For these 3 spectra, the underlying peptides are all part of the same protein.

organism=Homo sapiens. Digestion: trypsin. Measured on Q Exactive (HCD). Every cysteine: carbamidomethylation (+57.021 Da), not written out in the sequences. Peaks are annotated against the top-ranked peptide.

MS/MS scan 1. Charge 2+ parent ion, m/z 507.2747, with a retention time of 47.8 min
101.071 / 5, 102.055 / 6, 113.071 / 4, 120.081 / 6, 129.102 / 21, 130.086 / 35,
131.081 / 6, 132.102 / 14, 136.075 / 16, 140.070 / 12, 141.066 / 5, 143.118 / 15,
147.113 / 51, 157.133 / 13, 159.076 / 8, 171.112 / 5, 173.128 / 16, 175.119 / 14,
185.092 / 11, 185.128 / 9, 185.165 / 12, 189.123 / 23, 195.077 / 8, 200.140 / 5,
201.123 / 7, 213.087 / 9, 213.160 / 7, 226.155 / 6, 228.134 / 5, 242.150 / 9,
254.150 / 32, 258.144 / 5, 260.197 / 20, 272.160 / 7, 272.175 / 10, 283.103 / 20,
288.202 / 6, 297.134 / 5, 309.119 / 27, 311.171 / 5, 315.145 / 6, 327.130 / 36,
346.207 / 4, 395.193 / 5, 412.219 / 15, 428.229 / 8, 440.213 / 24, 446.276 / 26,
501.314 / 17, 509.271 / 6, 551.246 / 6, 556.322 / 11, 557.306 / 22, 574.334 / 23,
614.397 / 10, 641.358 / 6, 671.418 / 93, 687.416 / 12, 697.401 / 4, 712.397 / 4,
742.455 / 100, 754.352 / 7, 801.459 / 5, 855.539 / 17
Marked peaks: 147.113 = y1 | 327.130 = b3 | 130.086 = y1-NH3 | 309.119 = b3-H2O | 446.276 = y3 | 440.213 = b4 | 574.334 = y4 | 557.306 = y4-NH3 | 129.102 = y1-H2O | 260.197 = y2 | 412.219 = a4 | 687.416 = y5 | 185.092 = a2 | 556.322 = y4-H2O | 213.087 = b2 | 428.229 = int(LQW) | 195.077 = b2-H2O | 754.352 = b6 | 551.246 = b5-NH3 | 801.459 = y6 | 101.071 = Q immonium
Peptide call: [-17.0265]-QTNLQWIK
Confidence in the match: 99%
Runners-up: none in contention

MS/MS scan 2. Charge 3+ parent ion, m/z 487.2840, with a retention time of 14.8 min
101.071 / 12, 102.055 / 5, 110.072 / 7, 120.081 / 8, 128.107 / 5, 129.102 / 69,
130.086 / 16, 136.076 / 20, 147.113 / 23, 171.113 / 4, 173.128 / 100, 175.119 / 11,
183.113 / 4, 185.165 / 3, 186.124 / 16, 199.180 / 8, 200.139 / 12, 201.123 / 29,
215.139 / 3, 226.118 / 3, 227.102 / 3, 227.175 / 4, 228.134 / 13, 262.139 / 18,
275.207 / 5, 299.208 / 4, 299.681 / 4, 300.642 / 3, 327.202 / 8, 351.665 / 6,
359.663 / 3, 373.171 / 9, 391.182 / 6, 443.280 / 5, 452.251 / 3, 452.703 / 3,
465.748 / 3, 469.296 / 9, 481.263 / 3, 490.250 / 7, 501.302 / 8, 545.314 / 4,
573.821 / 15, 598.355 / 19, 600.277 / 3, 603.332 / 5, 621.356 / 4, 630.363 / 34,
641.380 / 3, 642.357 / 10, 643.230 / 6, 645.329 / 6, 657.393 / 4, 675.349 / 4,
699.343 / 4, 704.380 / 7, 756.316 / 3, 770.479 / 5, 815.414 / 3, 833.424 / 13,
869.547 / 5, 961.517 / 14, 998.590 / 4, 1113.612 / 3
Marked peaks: 173.128 = a2 | 129.102 = y1-H2O | 630.363 = y11^2 | 201.123 = b2 | 147.113 = y1 | 262.139 = y2 | 186.124 = int(GK) | 130.086 = y1-NH3 | 573.821 = y10^2 | 961.517 = y8 | 833.424 = y7 | 373.171 = y3-H2O | 490.250 = y4 | 704.380 = y6 | 391.182 = y3 | 102.055 = E immonium | 603.332 = y5 | 171.113 = int(LG) | 621.356 = y11-H2O^2 | 545.314 = y9^2 | 183.113 = b2-H2O | 299.208 = int(LGK) | 215.139 = int(TL) | 815.414 = y7-H2O | 481.263 = y8^2
Peptide call: TVLGKKETLVEDK
Confidence in the match: 99%
Runners-up: none in contention

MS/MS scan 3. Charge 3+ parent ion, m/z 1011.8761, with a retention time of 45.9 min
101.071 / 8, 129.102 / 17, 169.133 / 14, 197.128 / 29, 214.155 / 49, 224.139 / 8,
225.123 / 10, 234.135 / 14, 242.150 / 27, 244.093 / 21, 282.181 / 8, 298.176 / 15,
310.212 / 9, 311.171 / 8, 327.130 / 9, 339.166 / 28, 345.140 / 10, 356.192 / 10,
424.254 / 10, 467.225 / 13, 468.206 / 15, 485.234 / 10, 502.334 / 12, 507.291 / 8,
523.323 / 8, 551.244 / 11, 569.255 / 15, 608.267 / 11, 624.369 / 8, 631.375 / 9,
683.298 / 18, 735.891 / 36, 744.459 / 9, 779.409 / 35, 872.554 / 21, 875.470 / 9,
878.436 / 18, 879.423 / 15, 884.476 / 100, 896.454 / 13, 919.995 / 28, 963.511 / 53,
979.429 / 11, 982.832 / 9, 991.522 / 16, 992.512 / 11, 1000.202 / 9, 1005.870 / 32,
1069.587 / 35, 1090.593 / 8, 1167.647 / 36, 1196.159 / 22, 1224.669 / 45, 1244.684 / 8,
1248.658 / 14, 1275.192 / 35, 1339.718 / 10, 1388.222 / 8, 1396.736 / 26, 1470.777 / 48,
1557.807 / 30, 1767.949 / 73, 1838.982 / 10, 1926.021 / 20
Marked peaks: 884.476 = y15^2 | 1767.949 = y15 | 963.511 = y17^2 | 214.155 = a2 | 1470.777 = y12 | 1224.669 = y23^2 | 735.891 = y12^2 | 1167.647 = y21^2 | 1275.192 = y24^2 | 779.409 = y13^2 | 1069.587 = y19^2 | 1005.870 = prec-H2O^3 | 1557.807 = y13 | 197.128 = int(PV) | 919.995 = y16^2 | 339.166 = b3-NH3 | 242.150 = b2 | 1396.736 = y26^2 | 1196.159 = y22^2 | 244.093 = int(NE) | 872.554 = y7 | 1926.021 = y17 | 683.298 = b7-NH3 | 878.436 = b9-H2O | 129.102 = y1-H2O | 991.522 = b10-H2O | 879.423 = b9-NH3 | 569.255 = b5-NH3 | 298.176 = int(PIS) | 468.206 = b4-NH3 | 169.133 = int(PV-CO) | 1248.658 = b13-H2O | 467.225 = b4-H2O | 896.454 = b9 | 502.334 = y4 | 992.512 = b10-NH3 | 1838.982 = y16 | 345.140 = int(NET) | 225.123 = b2-NH3 | 1339.718 = y25^2 | 356.192 = b3 | 485.234 = b4 | 310.212 = int(PVL) | 631.375 = y5 | 327.130 = int(NET-H2O) | 744.459 = y6 | 875.470 = y15-H2O^2 | 224.139 = b2-H2O | 1244.684 = y10 | 311.171 = int(GGPV) | 1388.222 = y26-NH3^2 | 282.181 = int(API) | 101.071 = a1 | 1090.593 = b11-H2O
Peptide call: QLNETGGPVLVSAPISPEEQDKLENKLK
Confidence in the match: 99%
Runners-up: none in contention

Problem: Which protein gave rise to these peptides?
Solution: Dystrophin (DMD, P11532).